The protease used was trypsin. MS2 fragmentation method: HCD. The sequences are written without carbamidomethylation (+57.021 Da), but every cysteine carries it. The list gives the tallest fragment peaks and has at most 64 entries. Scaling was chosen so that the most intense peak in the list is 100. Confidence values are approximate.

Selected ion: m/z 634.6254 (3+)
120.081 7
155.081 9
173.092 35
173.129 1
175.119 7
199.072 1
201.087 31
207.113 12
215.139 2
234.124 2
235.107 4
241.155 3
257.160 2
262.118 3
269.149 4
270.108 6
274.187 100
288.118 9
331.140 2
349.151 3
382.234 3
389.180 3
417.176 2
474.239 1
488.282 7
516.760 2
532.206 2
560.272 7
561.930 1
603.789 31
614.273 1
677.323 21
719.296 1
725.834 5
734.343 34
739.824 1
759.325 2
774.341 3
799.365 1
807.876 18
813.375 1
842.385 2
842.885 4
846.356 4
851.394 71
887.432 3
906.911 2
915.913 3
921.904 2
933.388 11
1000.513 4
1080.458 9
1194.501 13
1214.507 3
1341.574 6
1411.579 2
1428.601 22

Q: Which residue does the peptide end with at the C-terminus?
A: R (arginine).

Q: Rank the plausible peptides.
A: AESFNFSSSGREDVDVR, near certain, 99%

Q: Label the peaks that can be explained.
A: 120.081 is imm. F | 173.092 is a2 | 175.119 is y1 | 201.087 is b2 | 207.113 is internal SF-CO | 234.124 is internal FN-CO | 235.107 is internal SF | 257.160 is y2-NH3 | 262.118 is internal FN | 270.108 is b3-H2O | 274.187 is y2 | 288.118 is b3 | 331.140 is internal SFN-H2O | 349.151 is internal SFN | 417.176 is b4-H2O | 488.282 is y4 | 516.760 is y9++ | 532.206 is b5-NH3 | 560.272 is y10++ | 603.789 is y11++ | 677.323 is y12++ | 725.834 is y13-NH3++ | 734.343 is y13++ | 799.365 is y14-NH3++ | 807.876 is y14++ | 842.385 is y15-H2O++ | 842.885 is y15-NH3++ | 851.394 is y15++ | 906.911 is y16-H2O++ | 915.913 is y16++

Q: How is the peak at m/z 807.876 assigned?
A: m/z 807.876 is labelled y14++, which refers to the last 14 residues (FNFSSSGREDVDVR), charge 2+.